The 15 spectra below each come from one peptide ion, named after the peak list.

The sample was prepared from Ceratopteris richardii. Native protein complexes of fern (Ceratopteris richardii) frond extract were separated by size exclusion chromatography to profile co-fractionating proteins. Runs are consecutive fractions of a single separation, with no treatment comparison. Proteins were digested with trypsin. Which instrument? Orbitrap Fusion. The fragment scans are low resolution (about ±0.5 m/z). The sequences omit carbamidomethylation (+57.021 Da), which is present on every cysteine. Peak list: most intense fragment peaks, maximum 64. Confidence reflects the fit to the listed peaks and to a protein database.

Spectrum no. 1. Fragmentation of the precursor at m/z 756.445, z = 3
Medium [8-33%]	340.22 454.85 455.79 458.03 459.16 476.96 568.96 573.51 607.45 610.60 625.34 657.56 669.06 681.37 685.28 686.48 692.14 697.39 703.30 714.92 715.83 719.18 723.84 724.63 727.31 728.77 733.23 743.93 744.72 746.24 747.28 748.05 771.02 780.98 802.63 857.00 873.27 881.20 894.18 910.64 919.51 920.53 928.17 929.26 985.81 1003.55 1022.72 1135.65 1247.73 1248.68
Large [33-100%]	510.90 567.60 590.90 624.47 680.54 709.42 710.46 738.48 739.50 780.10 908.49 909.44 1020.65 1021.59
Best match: M(+15.99)PVRPIVVPELPTLPSIPAPK - high
Labelled peaks:
454.85 → b8++
510.90 → y10++
567.60 → y11++
624.47 → b11++
680.54 → y13++
709.42 → y7
780.10 → b14++
908.49 → b8
919.51 → b17-H2O++
1020.65 → y10
1247.73 → b11
1248.68 → b11 M+1

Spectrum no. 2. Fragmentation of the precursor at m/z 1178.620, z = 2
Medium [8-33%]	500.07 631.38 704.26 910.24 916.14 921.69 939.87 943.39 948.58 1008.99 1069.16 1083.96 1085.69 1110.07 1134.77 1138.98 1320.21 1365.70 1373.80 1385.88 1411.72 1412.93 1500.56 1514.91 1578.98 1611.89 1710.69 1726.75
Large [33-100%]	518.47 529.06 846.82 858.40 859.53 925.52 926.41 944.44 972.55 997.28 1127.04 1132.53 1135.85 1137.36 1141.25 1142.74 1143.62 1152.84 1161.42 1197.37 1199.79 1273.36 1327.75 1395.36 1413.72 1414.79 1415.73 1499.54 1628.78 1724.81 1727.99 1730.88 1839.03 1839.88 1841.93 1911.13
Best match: NAVDEVTDVSQNLINIIAGGSVK - high
Labelled peaks:
518.47 → y6
529.06 → b5
631.38 → y7
858.40 → y9
925.52 → b9-H2O
943.39 → b9
1385.88 → b13
1413.72 → y14
1839.03 → b17
1839.88 → b17 M+1

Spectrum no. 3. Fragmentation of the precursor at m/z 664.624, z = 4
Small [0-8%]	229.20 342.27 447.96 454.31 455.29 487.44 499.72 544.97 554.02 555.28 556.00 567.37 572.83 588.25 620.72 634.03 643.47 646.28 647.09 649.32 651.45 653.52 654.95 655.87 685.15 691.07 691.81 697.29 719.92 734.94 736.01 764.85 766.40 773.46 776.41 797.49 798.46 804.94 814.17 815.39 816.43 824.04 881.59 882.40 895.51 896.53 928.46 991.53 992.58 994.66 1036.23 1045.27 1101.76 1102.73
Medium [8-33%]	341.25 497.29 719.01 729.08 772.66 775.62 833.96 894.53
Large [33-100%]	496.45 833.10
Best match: AIEKPIYNHVTGLLDPPETILPPK - very high
Labelled peaks:
341.25 → y3
447.96 → y8++
454.31 → y4
496.45 → y9++
554.02 → y10++
653.52 → b12-H2O++
719.01 → b13++
729.08 → b20-H2O+++ or b20-NH3+++
772.66 → b21+++
775.62 → b14++
833.10 → b15++
881.59 → b16++
894.53 → y8
895.51 → y8 M+1
991.53 → y9
992.58 → y9 M+1
1036.23 → b19-H2O++
1045.27 → b19++
1101.76 → b20++

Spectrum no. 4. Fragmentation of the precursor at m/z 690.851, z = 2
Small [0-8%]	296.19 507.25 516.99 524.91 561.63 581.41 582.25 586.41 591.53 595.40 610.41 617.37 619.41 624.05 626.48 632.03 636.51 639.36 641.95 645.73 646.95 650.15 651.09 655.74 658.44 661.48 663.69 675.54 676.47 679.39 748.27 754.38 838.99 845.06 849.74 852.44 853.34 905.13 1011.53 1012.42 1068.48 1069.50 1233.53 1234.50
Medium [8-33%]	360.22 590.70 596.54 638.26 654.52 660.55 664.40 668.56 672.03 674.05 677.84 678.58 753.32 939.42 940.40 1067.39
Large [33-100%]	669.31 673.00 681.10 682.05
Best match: VTIQSVDMFGQR - very high
Labelled peaks:
296.19 → b3-H2O
360.22 → y3
507.25 → y4
590.70 → y10++
610.41 → b6-H2O
638.26 → y5
639.36 → y5 M+1
682.05 → prec-H2O++
753.32 → y6
754.38 → y6 M+1
852.44 → y7
853.34 → y7 M+1
939.42 → y8
940.40 → y8 M+1
1067.39 → y9
1068.48 → y9 M+1

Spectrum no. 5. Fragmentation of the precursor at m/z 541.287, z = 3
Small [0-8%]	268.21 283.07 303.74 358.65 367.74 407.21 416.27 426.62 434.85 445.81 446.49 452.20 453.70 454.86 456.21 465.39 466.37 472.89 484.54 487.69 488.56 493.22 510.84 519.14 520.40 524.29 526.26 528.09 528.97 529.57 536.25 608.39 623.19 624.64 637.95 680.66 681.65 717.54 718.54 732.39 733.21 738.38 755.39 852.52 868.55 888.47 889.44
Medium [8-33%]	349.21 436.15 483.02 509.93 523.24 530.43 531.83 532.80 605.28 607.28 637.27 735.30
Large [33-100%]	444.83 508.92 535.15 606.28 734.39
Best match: IQHLLEPGQAWSSR - very high
Labelled peaks:
349.21 → y3
416.27 → b7++
444.83 → y8++ or b8++
508.92 → b9++
535.15 → y4
536.25 → y4 M+1
605.28 → b5
606.28 → y5
607.28 → y5 M+1
637.27 → b11++
734.39 → b6 or y6

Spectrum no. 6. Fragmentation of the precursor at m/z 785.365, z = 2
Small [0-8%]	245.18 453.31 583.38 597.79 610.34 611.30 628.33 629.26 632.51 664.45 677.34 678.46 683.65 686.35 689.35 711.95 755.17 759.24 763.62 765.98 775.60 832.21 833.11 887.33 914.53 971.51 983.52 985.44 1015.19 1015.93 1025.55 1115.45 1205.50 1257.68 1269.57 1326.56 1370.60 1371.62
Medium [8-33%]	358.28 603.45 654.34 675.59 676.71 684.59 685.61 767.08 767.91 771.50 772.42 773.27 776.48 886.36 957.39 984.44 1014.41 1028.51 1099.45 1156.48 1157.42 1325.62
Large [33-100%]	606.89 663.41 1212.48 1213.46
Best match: AQTLGDDSTLDFMR - high
Labelled peaks:
663.41 → y5-H2O
685.61 → y12++
771.50 → b8-NH3
776.48 → prec-H2O++
984.44 → y8
1099.45 → y9
1156.48 → y10
1157.42 → y10 M+1
1269.57 → y11
1370.60 → y12
1371.62 → y12 M+1

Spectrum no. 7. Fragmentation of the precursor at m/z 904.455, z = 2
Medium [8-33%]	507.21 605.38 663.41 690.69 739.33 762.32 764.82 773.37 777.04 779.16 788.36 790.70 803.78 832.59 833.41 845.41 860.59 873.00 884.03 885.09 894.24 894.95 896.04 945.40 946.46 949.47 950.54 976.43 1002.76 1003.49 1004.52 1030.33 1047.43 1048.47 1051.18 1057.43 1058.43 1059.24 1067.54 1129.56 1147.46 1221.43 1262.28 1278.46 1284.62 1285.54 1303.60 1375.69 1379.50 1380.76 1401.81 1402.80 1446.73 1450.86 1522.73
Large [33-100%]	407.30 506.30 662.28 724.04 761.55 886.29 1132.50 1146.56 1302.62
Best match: VYVANEEGNAVGVVTMR - very high
Labelled peaks:
407.30 → y3
506.30 → y4
507.21 → y4 M+1
605.38 → y5
662.28 → y6
663.41 → y6 M+1
724.04 → y14++
761.55 → y7
773.37 → y15++
788.36 → b7-NH3
832.59 → y8
845.41 → b8-NH3
894.95 → prec-H2O++
946.46 → y9
976.43 → b9
1003.49 → y10
1004.52 → y10 M+1
1047.43 → b10
1048.47 → b10 M+1
1129.56 → b11-NH3
1132.50 → y11
1146.56 → b11
1147.46 → b11 M+1
1284.62 → b13-H2O
1285.54 → b13-NH3
1302.62 → b13
1303.60 → b13 M+1
1375.69 → y13
1401.81 → b14
1402.80 → b14 M+1
1446.73 → y14

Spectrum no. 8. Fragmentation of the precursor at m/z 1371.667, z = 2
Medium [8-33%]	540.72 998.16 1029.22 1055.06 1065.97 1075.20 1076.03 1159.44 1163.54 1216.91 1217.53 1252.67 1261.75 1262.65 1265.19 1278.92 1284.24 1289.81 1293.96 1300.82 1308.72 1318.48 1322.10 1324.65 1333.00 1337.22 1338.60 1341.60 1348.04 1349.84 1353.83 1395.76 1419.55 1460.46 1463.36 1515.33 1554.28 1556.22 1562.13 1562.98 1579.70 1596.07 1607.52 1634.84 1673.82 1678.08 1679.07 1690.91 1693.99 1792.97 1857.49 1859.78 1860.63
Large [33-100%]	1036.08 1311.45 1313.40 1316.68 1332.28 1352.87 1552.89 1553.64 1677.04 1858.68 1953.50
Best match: NAIQLENTPAQDGNLGQMITEIEDK - high
Labelled peaks:
1163.54 → y10 or b11-NH3
1352.87 → b13
1353.83 → b13 M+1
1579.70 → b15
1673.82 → y15-NH3
1690.91 → y15
1858.68 → y17
1859.78 → y17 M+1

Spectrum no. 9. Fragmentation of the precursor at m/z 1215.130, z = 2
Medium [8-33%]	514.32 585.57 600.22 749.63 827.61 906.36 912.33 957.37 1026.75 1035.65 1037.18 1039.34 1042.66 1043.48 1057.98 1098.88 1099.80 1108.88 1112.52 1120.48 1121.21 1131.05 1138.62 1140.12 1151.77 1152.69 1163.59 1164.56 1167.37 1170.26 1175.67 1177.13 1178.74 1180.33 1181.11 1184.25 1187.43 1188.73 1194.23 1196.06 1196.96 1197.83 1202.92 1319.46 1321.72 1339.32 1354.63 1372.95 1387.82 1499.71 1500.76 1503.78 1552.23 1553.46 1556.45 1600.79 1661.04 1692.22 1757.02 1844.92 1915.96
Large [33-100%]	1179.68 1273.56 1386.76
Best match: VTSLNDAQTILSSGSTVAVAYFGK - high
Labelled peaks:
514.32 → y4
912.33 → b9-H2O
1042.66 → y10
1043.48 → b10
1138.62 → b11-H2O
1273.56 → y13
1386.76 → y14
1499.71 → y15
1600.79 → y16
1844.92 → b19
1915.96 → b20

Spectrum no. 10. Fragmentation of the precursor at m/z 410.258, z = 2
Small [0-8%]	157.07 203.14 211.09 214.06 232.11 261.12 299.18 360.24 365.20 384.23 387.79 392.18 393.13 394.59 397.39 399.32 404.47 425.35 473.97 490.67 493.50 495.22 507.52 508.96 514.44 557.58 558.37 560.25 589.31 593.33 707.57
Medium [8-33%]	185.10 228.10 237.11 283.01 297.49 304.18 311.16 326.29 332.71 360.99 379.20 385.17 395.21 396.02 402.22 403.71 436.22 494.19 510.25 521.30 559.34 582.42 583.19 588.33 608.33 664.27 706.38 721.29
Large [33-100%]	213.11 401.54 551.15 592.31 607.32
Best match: LVIVYGR - very high
Labelled peaks:
157.07 → y1-H2O
185.10 → a2
213.11 → b2
232.11 → y2
304.18 → y5++
326.29 → b3
395.21 → y3
401.54 → prec-H2O++
425.35 → b4
494.19 → y4
495.22 → y4 M+1
588.33 → b5
607.32 → y5
608.33 → y5 M+1
706.38 → y6
707.57 → y6 M+1

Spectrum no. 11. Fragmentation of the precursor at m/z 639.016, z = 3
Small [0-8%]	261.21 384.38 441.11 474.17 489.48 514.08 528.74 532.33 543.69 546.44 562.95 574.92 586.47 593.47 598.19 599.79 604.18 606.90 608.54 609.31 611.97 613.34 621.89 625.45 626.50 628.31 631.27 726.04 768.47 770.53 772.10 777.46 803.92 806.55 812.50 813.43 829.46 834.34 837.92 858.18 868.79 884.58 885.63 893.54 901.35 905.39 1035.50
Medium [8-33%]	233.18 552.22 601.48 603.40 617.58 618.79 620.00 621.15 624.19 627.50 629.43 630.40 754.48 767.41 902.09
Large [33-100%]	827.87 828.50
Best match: LFFGQEEIAIPVHSSIK - very high
Labelled peaks:
233.18 → a2 or b4++
261.21 → b2
601.48 → y16+++
726.04 → y13++
754.48 → y14++
767.41 → y7
768.47 → y7 M+1
827.87 → y15++
834.34 → b7-NH3
1035.50 → b9

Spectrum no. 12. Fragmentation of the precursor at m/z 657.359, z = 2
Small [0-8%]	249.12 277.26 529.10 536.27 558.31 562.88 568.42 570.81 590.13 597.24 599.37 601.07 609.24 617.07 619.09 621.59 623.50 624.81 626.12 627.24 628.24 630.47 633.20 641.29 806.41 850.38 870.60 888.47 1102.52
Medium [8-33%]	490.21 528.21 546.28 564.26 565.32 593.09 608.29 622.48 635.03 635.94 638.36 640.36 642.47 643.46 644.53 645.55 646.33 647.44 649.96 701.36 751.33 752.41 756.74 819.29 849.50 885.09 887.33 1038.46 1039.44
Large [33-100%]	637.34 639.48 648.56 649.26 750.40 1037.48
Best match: YLSTVLFESVR - very high
Labelled peaks:
249.12 → a2
277.26 → b2
490.21 → y4
536.27 → a5
546.28 → b5-H2O
564.26 → b5
565.32 → b5 M+1
637.34 → y5
638.36 → y5 M+1
648.56 → prec-H2O++
649.26 → prec-NH3++
750.40 → y6
751.33 → y6 M+1
806.41 → b7-H2O
849.50 → y7
1037.48 → y9
1038.46 → y9 M+1

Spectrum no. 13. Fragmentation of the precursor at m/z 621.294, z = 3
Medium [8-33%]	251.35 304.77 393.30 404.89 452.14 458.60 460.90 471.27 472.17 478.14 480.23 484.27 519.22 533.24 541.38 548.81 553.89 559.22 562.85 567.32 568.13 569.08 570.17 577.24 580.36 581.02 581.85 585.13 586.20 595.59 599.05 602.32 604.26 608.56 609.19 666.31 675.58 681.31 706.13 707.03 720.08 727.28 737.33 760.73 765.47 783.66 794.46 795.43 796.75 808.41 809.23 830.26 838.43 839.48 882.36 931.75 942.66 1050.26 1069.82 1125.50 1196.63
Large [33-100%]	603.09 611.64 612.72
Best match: ADFPDDFLFGAITSSMK - high
Labelled peaks:
452.14 → y4
471.27 → y9++
599.05 → b11++
666.31 → y6
706.13 → b13++
737.33 → y7
794.46 → y8
808.41 → b7
838.43 → y15++
1125.50 → b10
1196.63 → b11

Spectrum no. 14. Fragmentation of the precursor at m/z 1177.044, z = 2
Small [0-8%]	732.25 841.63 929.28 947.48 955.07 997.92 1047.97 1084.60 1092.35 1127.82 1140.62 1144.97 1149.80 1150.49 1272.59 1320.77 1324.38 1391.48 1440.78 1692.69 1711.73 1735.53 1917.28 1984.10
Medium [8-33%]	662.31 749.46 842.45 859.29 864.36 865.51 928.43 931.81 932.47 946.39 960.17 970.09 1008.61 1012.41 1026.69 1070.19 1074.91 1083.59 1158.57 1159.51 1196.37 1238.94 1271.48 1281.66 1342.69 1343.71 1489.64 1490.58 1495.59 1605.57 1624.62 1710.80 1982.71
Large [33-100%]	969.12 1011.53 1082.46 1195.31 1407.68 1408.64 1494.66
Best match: TLSDPESESPDLAFDSQYVPR - very high
Labelled peaks:
662.31 → y5
732.25 → y6-NH3
749.46 → y6
859.29 → b8
864.36 → y7
928.43 → b9-H2O
929.28 → b9-H2O M+1
946.39 → b9
947.48 → b9 M+1
969.12 → y17++
1011.53 → y8
1012.41 → y8 M+1
1026.69 → y18++
1070.19 → y19++
1082.46 → y9
1083.59 → y9 M+1
1140.62 → b11-H2O
1158.57 → b11
1159.51 → b11 M+1
1195.31 → y10
1196.37 → y10 M+1
1271.48 → b12
1272.59 → b12 M+1
1324.38 → b13-H2O
1342.69 → b13
1407.68 → y12
1408.64 → y12 M+1
1489.64 → b14
1490.58 → b14 M+1
1494.66 → y13
1495.59 → y13 M+1
1692.69 → y15-H2O
1710.80 → y15
1711.73 → y15 M+1
1982.71 → b18

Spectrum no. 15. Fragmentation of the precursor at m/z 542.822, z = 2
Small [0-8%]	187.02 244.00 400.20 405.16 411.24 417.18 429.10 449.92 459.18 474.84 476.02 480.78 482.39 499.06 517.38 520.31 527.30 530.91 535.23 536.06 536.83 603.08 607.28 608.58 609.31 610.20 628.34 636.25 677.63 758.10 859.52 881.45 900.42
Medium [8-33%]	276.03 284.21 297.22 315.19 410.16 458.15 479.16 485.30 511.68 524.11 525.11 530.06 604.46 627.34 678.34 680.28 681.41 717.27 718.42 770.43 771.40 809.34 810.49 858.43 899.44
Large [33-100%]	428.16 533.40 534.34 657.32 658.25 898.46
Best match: SVGALPGAVSVK - very high
Labelled peaks:
187.02 → b2
244.00 → b3
297.22 → b4-H2O
315.19 → b4 or y3-H2O
400.20 → a5
410.16 → b5-H2O
411.24 → b5-H2O M+1
428.16 → b5
429.10 → b5 M+1
485.30 → y5-H2O
525.11 → b6
533.40 → prec-H2O++
657.32 → y7
658.25 → y7 M+1
770.43 → y8
771.40 → y8 M+1
881.45 → y10-NH3
898.46 → y10
899.44 → y10 M+1